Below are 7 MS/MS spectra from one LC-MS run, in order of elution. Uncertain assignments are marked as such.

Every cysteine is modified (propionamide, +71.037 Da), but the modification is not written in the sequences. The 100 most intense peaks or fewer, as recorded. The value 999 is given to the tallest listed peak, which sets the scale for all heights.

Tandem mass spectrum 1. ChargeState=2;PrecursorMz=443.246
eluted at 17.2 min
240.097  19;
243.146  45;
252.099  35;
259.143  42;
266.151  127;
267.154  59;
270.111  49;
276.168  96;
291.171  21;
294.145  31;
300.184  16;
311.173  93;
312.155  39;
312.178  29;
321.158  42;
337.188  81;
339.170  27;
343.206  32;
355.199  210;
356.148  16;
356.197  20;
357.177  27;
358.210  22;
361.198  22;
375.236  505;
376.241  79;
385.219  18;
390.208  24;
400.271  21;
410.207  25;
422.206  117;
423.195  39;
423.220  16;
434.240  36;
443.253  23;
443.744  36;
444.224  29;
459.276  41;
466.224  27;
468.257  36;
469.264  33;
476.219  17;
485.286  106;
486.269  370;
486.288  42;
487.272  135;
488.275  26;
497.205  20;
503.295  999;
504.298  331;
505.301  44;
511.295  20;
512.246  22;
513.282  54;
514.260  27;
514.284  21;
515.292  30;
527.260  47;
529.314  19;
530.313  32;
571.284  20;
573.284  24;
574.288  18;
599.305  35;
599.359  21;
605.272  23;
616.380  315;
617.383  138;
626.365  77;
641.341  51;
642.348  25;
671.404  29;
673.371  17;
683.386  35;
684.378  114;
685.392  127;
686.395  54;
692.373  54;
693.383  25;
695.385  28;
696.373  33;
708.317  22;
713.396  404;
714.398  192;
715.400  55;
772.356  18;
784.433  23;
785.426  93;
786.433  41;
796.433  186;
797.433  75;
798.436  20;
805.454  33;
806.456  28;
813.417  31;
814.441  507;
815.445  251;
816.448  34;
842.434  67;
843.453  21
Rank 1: AES[Dehydrated]LQVTR
Confidence: 85%
Calculated mass: 884.4716 Da; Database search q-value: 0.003; Observed mass: 884.477 Da
Fragment assignments: 243.146 -> y4-H2O++ | 252.099 -> b3-H2O | 259.143 -> y2-NH3 | 270.111 -> b3 | 276.168 -> y2 | 294.145 -> internal ES[Dehydrated]L-H2O | 300.184 -> y5-NH3++ | 311.173 -> internal S[Dehydrated]LQ | 312.155 -> internal ES[Dehydrated]L | 312.178 -> internal S[Dehydrated]LQ M+1 | 343.206 -> y6++ | 358.210 -> y3-NH3 | 375.236 -> y3 | 376.241 -> y3 M+1 | 434.240 -> precursor-H2O++ | 485.286 -> y4-H2O | 486.269 -> y4-NH3 | 486.288 -> y4-H2O M+1 | 487.272 -> y4-NH3 M+1 | 488.275 -> y4-NH3 M+2 | 503.295 -> y4 | 504.298 -> y4 M+1 | 505.301 -> y4 M+2 | 599.359 -> y5-NH3 | 616.380 -> y5 | 617.383 -> y5 M+1 | 685.392 -> y6 | 686.395 -> y6 M+1 | 796.433 -> y7-H2O | 797.433 -> y7-H2O M+1 | 798.436 -> y7-H2O M+2 | 814.441 -> y7 | 815.445 -> y7 M+1 | 816.448 -> y7 M+2

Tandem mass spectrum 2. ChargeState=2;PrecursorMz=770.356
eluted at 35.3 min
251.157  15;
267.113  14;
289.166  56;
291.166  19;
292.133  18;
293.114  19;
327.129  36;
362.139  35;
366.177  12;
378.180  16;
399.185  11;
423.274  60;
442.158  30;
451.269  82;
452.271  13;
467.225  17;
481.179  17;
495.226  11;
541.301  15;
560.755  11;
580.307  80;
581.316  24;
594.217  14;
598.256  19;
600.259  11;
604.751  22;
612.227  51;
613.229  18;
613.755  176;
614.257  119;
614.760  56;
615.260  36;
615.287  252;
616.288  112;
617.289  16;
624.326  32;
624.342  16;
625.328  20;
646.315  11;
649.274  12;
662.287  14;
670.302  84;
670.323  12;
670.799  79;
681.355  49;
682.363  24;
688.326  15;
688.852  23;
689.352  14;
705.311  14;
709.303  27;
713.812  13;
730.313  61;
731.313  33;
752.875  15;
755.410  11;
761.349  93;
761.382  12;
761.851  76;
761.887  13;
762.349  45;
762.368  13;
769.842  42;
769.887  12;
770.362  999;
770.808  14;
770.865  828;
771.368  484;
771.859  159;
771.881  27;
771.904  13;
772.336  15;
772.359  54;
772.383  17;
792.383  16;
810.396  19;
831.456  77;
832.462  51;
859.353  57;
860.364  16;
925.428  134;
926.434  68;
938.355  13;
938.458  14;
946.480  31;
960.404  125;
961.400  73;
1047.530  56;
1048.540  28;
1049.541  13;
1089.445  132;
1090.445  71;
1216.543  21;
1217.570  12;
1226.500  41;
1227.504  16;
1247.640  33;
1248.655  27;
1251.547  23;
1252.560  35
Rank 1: LSIHETEDPNDNR
Confidence: 99%
Calculated mass: 1538.6961 Da; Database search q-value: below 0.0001; Observed mass: 1538.697 Da
Fragment assignments: 289.166 -> y2 | 327.129 -> internal DPN | 423.274 -> a4 | 442.158 -> internal DPND | 451.269 -> b4 | 452.271 -> b4 M+1 | 467.225 -> internal SIHE | 580.307 -> b5 | 598.256 -> y5-NH3 | 604.751 -> y10-H2O++ | 613.755 -> y10++ | 614.257 -> y10++ M+1 | 614.760 -> y10++ M+2 | 615.260 -> y10++ M+3 | 615.287 -> y5 | 616.288 -> y5 M+1 | 617.289 -> y5 M+2 | 670.302 -> y11++ | 670.799 -> y11++ M+1 | 681.355 -> b6 | 682.363 -> b6 M+1 | 705.311 -> y12-NH3++ | 713.812 -> y12++ | 730.313 -> y6 | 731.313 -> y6 M+1 | 761.349 -> precursor-H2O++ | 761.851 -> precursor-H2O++ M+1 | 762.349 -> precursor-H2O++ M+2 | 792.383 -> b7-H2O | 810.396 -> b7 | 859.353 -> y7 | 925.428 -> b8 | 926.434 -> b8 M+1 | 960.404 -> y8 | 961.400 -> y8 M+1 | 1089.445 -> y9 | 1090.445 -> y9 M+1 | 1226.500 -> y10 | 1227.504 -> y10 M+1 | 1251.547 -> b11 | 1252.560 -> b11 M+1

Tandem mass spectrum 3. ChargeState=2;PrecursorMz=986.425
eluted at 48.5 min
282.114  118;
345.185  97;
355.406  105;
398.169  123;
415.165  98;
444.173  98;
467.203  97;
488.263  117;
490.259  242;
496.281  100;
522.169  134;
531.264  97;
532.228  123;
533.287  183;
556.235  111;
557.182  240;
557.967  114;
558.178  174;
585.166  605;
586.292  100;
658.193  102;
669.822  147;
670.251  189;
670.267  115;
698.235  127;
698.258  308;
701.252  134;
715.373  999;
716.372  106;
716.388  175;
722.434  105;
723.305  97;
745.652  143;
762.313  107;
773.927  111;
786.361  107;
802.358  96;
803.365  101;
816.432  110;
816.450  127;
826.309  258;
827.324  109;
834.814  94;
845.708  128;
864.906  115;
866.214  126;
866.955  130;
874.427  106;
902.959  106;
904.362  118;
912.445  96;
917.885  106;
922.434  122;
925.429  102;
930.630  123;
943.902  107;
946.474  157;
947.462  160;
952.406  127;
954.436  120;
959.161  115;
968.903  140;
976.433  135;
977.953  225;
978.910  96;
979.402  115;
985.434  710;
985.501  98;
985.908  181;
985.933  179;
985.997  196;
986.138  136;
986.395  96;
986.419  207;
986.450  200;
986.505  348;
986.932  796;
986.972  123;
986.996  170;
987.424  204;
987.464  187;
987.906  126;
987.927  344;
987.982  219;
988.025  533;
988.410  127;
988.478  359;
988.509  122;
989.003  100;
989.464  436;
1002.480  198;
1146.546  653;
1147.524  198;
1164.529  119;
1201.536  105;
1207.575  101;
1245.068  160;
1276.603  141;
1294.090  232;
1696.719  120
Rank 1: [Formyl]-MM[Oxidation]DYLQGSGETPQTDVR
Confidence: 20%
Other candidates: [Formyl]-M[Oxidation]MDYLQGSGETPQTDVR (20%)
The site of the modification is ambiguous.
Observed mass: 1970.835 Da
Fragment assignments for the leading candidate: 490.259 -> y4 | 585.166 -> b4 | 698.258 -> b5 | 715.373 -> y6 | 716.372 -> y6 M+1 | 762.313 -> b6-CH4SO | 816.432 -> y7 | 826.309 -> b6 | 986.419 -> precursor++ | 1002.480 -> y9 | 1146.546 -> y11

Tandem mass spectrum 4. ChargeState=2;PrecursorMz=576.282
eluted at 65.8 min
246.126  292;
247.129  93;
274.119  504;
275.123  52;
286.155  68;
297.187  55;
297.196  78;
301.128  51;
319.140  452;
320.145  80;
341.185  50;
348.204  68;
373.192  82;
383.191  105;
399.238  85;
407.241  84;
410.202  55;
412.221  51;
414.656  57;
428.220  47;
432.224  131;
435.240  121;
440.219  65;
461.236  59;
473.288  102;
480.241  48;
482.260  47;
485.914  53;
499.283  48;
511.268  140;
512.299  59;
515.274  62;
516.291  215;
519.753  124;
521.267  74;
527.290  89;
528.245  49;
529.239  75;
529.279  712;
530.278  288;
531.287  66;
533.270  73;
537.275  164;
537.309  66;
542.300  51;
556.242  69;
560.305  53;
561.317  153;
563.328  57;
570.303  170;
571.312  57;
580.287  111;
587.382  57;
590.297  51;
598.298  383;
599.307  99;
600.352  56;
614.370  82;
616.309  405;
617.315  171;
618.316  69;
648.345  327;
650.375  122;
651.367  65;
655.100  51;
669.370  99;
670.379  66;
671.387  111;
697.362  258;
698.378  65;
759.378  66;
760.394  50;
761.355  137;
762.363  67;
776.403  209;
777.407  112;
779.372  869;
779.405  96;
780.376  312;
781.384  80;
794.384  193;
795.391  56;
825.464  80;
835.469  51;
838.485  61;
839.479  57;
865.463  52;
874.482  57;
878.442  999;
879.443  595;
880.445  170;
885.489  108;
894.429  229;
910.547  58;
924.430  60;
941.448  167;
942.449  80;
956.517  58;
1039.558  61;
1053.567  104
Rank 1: SWVYSPLHY
Confidence: 99%
Calculated mass: 1150.5447 Da; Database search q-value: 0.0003; Observed mass: 1150.549 Da
Fragment assignments: 246.126 -> a2 | 247.129 -> a2 M+1 | 274.119 -> b2 | 275.123 -> b2 M+1 | 286.155 -> internal WV | 301.128 -> y2-H2O | 319.140 -> y2 | 320.145 -> y2 M+1 | 348.204 -> internal PLH | 373.192 -> b3 | 432.224 -> y3 | 511.268 -> y4-H2O | 529.279 -> y4 | 530.278 -> y4 M+1 | 598.298 -> y5-H2O | 599.307 -> y5-H2O M+1 | 616.309 -> y5 | 617.315 -> y5 M+1 | 618.316 -> y5 M+2 | 761.355 -> y6-H2O | 762.363 -> y6-H2O M+1 | 779.372 -> y6 | 780.376 -> y6 M+1 | 781.384 -> y6 M+2 | 878.442 -> y7 | 879.443 -> y7 M+1 | 880.445 -> y7 M+2

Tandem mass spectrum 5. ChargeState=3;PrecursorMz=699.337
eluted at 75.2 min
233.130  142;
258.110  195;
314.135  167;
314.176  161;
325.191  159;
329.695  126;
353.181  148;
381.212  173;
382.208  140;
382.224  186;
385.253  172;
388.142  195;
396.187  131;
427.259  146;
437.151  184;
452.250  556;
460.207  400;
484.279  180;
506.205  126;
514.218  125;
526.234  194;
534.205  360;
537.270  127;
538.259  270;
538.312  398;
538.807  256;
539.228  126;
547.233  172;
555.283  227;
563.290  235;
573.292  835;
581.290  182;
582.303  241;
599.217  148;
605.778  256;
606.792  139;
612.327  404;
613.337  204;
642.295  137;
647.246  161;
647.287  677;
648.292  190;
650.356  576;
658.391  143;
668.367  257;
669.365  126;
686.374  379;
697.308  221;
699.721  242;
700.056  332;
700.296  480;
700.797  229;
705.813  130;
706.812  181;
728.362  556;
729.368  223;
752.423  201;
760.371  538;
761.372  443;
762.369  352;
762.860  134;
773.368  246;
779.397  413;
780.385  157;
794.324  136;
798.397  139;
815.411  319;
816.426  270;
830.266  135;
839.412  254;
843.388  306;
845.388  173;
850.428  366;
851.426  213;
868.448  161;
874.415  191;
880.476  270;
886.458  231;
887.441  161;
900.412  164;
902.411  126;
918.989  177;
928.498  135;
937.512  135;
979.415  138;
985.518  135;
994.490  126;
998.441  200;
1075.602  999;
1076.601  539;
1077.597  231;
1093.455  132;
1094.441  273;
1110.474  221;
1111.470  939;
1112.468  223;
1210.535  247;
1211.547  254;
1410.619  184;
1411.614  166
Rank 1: TTEQLIEAVNN[Ammonia-loss]GDFEAYAK
Confidence: 55%
Other candidates: TTEQLIEAVN[Ammonia-loss]NGDFEAYAK (20%)
The site of the modification is ambiguous.
Observed mass: 2094.989 Da
Fragment assignments for the leading candidate: 314.135 -> b3-H2O | 381.212 -> y3 | 452.250 -> y4 | 460.207 -> b4 | 484.279 -> internal EQLI | 547.233 -> y10-H2O++ | 555.283 -> b5-H2O | 563.290 -> y5-H2O | 573.292 -> b5 | 581.290 -> y5 | 605.778 -> y11++ | 668.367 -> b6-H2O | 669.365 -> b6-H2O M+1 | 686.374 -> b6 | 697.308 -> y13-NH3++ | 705.813 -> y13++ | 728.362 -> y6 | 729.368 -> y6 M+1 | 798.397 -> b7-NH3 | 815.411 -> b7 | 843.388 -> y7 | 868.448 -> b8-H2O | 874.415 -> y16-NH3++ | 886.458 -> b8 | 900.412 -> y8 | 979.415 -> y9-H2O | 985.518 -> b9 | 1093.455 -> y10-H2O | 1094.441 -> y10-NH3 | 1111.470 -> y10 | 1112.468 -> y10 M+1 | 1210.535 -> y11 | 1211.547 -> y11 M+1 | 1410.619 -> y13 | 1411.614 -> y13 M+1

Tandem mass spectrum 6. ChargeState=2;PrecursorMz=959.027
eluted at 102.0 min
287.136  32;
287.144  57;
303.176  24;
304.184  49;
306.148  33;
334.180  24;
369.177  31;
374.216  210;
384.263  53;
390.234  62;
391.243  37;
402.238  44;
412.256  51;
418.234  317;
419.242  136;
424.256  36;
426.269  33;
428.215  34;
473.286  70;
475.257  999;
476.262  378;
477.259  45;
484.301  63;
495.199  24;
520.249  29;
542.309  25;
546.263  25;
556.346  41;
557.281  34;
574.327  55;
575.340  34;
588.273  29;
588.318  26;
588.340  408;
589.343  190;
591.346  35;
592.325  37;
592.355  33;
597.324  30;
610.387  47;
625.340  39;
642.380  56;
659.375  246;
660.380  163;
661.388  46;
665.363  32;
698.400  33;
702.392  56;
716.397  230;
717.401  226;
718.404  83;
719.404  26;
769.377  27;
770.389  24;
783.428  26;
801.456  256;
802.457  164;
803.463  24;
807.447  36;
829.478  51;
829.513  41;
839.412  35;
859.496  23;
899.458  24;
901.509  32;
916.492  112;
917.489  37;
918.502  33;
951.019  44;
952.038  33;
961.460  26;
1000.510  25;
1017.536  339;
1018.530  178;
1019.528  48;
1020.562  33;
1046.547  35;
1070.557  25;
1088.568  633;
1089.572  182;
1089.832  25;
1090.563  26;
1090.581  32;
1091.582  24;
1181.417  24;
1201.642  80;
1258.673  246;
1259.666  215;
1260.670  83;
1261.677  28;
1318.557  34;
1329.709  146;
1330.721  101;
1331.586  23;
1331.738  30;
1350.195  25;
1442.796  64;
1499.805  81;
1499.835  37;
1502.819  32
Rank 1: [Formyl]-LYIGLAGLATDVQTVAQR
Confidence: 90%
Calculated mass: 1916.0367 Da; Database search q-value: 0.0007; Observed mass: 1916.039 Da
Fragment assignments: 287.136 -> b2-H2O | 303.176 -> y2 | 374.216 -> y3 | 390.234 -> a3 | 418.234 -> b3 | 473.286 -> y4 | 475.257 -> b4 | 476.262 -> b4 M+1 | 574.327 -> y5 | 588.340 -> b5 | 589.343 -> b5 M+1 | 592.325 -> y11-H2O++ | 659.375 -> b6 | 660.380 -> b6 M+1 | 661.388 -> b6 M+2 | 665.363 -> y13++ | 698.400 -> b7-H2O | 702.392 -> y6 | 716.397 -> b7 | 801.456 -> y7 | 802.457 -> y7 M+1 | 803.463 -> y7 M+2 | 829.478 -> b8 | 899.458 -> y8-NH3 | 916.492 -> y8 | 917.489 -> y8 M+1 | 1000.510 -> y9-NH3 | 1017.536 -> y9 | 1018.530 -> y9 M+1 | 1019.528 -> y9 M+2 | 1070.557 -> y10-H2O | 1088.568 -> y10 | 1089.572 -> y10 M+1 | 1090.581 -> y10 M+2 | 1091.582 -> y10 M+3 | 1201.642 -> y11 | 1258.673 -> y12 | 1259.666 -> y12 M+1 | 1260.670 -> y12 M+2 | 1261.677 -> y12 M+3 | 1329.709 -> y13 | 1330.721 -> y13 M+1 | 1442.796 -> y14 | 1499.805 -> y15

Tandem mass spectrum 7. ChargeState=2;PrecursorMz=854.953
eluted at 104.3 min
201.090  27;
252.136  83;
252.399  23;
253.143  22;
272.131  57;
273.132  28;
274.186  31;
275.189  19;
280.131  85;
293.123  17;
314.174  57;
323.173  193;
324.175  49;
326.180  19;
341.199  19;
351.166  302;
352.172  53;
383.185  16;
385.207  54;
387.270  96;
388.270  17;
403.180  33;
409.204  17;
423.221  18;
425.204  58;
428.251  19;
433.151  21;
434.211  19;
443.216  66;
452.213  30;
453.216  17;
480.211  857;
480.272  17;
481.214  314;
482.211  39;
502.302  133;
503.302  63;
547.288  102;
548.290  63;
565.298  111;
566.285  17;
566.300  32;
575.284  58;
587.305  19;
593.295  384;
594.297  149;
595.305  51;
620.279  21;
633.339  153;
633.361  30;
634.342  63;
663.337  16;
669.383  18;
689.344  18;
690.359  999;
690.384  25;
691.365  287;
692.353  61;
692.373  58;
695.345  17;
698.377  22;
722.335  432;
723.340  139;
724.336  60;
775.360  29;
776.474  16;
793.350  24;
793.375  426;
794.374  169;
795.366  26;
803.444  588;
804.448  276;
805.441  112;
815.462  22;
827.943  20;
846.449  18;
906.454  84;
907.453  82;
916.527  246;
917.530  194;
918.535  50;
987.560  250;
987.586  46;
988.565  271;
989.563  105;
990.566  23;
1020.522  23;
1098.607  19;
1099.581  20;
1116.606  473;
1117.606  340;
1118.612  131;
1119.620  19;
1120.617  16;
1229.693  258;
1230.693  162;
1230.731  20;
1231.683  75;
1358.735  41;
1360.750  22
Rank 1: [Glu->pyro-Glu]-EPAAEIEALLGMDLVR
Confidence: 75%
Observed mass: 1707.891 Da
Fragment assignments: 252.136 -> a3 | 274.186 -> y2 | 280.131 -> b3 | 323.173 -> a4 | 324.175 -> a4 M+1 | 351.166 -> b4 | 352.172 -> b4 M+1 | 385.207 -> internal AAEI | 387.270 -> y3 | 388.270 -> y3 M+1 | 443.216 -> internal AEIE | 452.213 -> a5 | 453.216 -> a5 M+1 | 480.211 -> b5 | 481.214 -> b5 M+1 | 502.302 -> y4 | 503.302 -> y4 M+1 | 565.298 -> a6 | 566.300 -> a6 M+1 | 575.284 -> b6-H2O | 593.295 -> b6 | 594.297 -> b6 M+1 | 595.305 -> b6 M+2 | 633.339 -> y5 | 634.342 -> y5 M+1 | 690.359 -> y6 | 691.365 -> y6 M+1 | 692.373 -> y6 M+2 | 722.335 -> b7 | 723.340 -> b7 M+1 | 775.360 -> b8-H2O | 793.375 -> b8 | 794.374 -> b8 M+1 | 803.444 -> y7 | 804.448 -> y7 M+1 | 846.449 -> precursor-NH3++ | 906.454 -> b9 | 907.453 -> b9 M+1 | 916.527 -> y8 | 917.530 -> y8 M+1 | 918.535 -> y8 M+2 | 987.560 -> y9 | 988.565 -> y9 M+1 | 989.563 -> y9 M+2 | 990.566 -> y9 M+3 | 1098.607 -> y10-H2O | 1099.581 -> y10-NH3 | 1116.606 -> y10 | 1117.606 -> y10 M+1 | 1118.612 -> y10 M+2 | 1119.620 -> y10 M+3 | 1229.693 -> y11 | 1230.693 -> y11 M+1 | 1358.735 -> y12

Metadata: organism=Homo sapiens. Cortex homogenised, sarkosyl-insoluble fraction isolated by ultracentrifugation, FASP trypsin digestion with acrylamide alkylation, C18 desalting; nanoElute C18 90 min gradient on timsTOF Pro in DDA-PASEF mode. Sample details: material: cerebral cortex; clinical group: chronic traumatic encephalopathy; extract: sarkosyl-insoluble fraction. The digesting enzyme was trypsin. The spectra were recorded on timsTOF Pro.